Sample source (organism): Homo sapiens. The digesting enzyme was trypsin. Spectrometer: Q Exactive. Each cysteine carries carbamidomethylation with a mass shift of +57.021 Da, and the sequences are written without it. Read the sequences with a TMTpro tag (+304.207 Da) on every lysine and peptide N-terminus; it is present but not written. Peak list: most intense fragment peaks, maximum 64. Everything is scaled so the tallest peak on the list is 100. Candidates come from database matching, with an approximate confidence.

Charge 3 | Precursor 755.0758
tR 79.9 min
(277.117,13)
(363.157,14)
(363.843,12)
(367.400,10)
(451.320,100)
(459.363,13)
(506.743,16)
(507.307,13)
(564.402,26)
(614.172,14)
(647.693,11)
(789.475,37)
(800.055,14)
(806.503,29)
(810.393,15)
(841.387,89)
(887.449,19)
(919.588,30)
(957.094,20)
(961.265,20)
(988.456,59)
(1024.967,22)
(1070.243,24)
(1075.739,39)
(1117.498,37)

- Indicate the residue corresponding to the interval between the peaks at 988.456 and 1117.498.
  Gap: 129.042 | Match: glutamate (E) | Residue mass: 129.043

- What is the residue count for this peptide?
  A total of 13 residues.

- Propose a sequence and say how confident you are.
  EDEYFENIIQNLK
ID confidence: 99%

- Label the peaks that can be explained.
  277.117 internal FE, 451.320 y(1), 564.402 y(2), 789.475 y(4)-NH3, 806.503 y(4), 841.387 b(4), 919.588 y(5), 988.456 b(5), 1117.498 b(6)